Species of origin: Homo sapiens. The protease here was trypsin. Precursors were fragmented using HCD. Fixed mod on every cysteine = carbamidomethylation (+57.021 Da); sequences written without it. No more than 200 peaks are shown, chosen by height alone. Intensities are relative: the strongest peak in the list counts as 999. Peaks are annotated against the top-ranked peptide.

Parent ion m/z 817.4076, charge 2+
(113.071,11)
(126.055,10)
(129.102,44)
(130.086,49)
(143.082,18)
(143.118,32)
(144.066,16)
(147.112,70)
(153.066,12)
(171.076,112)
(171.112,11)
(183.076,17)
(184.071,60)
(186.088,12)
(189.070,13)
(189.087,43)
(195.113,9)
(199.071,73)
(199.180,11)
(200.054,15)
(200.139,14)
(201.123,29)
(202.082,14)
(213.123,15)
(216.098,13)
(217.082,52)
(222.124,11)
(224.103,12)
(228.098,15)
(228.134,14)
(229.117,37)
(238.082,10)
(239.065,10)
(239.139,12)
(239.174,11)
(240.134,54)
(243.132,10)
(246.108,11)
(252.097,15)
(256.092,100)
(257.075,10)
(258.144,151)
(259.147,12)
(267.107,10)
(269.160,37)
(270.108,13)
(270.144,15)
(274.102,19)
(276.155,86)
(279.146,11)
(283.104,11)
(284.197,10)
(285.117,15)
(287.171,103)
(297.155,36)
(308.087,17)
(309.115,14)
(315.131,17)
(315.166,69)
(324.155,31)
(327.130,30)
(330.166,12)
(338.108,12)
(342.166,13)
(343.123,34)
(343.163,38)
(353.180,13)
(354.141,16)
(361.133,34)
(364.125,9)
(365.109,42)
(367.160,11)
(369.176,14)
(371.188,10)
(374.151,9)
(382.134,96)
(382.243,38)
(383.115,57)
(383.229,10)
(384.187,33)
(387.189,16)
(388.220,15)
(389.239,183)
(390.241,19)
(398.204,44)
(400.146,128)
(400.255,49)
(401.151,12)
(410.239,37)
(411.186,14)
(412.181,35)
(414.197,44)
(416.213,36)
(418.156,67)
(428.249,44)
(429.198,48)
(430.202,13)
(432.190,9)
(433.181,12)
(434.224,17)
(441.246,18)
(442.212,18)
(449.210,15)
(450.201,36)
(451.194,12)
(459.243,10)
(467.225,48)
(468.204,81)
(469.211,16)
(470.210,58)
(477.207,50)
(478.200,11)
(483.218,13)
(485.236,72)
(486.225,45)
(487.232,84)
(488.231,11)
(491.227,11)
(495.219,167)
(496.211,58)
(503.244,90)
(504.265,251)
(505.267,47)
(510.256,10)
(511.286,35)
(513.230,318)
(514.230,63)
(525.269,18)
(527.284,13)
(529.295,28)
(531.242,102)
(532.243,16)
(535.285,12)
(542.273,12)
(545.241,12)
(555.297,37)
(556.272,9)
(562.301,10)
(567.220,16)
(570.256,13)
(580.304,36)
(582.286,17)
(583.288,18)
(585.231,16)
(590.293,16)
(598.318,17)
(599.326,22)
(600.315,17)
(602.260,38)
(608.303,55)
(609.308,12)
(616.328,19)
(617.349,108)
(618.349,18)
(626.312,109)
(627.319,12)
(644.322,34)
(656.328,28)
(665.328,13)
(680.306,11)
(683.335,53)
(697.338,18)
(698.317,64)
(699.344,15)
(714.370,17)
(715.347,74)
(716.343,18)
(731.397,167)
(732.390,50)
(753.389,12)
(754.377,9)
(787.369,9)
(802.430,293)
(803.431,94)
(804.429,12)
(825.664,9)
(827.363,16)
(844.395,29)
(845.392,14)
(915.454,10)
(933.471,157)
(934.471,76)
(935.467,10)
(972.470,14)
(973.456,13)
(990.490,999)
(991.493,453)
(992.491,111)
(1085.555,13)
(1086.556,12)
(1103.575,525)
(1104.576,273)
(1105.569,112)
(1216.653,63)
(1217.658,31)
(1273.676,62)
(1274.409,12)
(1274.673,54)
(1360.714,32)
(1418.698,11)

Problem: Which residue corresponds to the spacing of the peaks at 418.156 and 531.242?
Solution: The peaks are 113.086 apart, matching leucine or isoleucine (L/I) with residue mass 113.084.

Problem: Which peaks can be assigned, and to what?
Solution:
ion	m/z
y1-H2O	129.10
y1-NH3	130.09
internal GL-CO	143.12
y1	147.11
internal GL	171.11
internal GSG-H2O	184.07
internal AN	186.09
internal GM	189.07
a2	189.09
b2-H2O	199.07
b2-NH3	200.05
internal NI-CO	200.14
internal ID-CO	201.12
internal GSG	202.08
b2	217.08
internal NI	228.13
internal ID	229.12
internal LE	243.13
a3	246.11
b3-H2O	256.09
b3-NH3	257.08
y2-H2O	258.14
y2-H2O M+1	259.15
b3	274.10
y2	276.16
internal GLL	284.20
internal GSGL	315.17
b4-H2O	343.12
internal NID	343.16
b4	361.13
internal GMAN	374.15
y3	389.24
y3 M+1	390.24
b5-H2O	400.15
b5-H2O M+1	401.15
internal ANID	414.20
b5	418.16
a6	503.24
y4	504.27
y4 M+1	505.27
b6-H2O	513.23
b6-H2O M+1	514.23
b6	531.24
b6 M+1	532.24
a7	616.33
y5	617.35
y5 M+1	618.35
b7-H2O	626.31
b7-H2O M+1	627.32
b7	644.32
b8-H2O	683.34
y6-NH3	714.37
y6	731.40
y7	802.43
y7 M+1	803.43
y7 M+2	804.43
y8-H2O	915.45
y8	933.47
y8 M+1	934.47
y8 M+2	935.47
y9-NH3	973.46
y9	990.49
y9 M+1	991.49
y9 M+2	992.49
y10-H2O	1085.56
y10-H2O M+1	1086.56
y10	1103.58
y10 M+1	1104.58
y10 M+2	1105.57
y11	1216.65
y11 M+1	1217.66
y12	1273.68
y12 M+1	1274.67
y13	1360.71

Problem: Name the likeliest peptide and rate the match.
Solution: N(deam)TGSGLLGMANIDLEK
ID confidence: 99%